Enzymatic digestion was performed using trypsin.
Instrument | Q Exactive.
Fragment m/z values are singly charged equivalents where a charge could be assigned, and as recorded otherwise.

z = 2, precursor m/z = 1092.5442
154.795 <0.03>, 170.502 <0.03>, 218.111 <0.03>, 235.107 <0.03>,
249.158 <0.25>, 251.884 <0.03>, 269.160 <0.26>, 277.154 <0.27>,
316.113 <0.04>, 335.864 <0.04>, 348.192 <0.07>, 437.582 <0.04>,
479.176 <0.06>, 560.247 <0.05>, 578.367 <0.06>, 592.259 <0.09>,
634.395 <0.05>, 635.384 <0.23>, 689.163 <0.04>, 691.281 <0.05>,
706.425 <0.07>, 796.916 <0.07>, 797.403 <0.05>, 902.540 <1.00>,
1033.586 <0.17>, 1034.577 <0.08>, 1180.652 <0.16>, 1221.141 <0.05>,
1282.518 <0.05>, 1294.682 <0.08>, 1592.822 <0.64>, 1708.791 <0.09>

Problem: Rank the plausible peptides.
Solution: IYAEDPSNNFMPVAGPLVHL - 99%

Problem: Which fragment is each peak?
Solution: int. YA (235.107), a2 (249.158), y2 (269.160), b2 (277.154), int. AED (316.113), b3 (348.192), int. YAED (479.176), int. PSNNF (560.247), y5 (578.367), b5 (592.259), y6 (635.384), int. PSNNFM (691.281), y7 (706.425), y15++ (796.916), y9 (902.540), y10 (1033.586), y11 (1180.652), b11 (1282.518), y12 (1294.682), y15 (1592.822)

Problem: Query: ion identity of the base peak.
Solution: m/z 902.540 is identified as y9, representing the last 9 residues (PVAGPLVHL), charge 1+.

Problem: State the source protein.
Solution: Methylcrotonoyl-CoA carboxylase subunit alpha, mitochondrial (MCCC1, Q96RQ3), residues 386 to 405.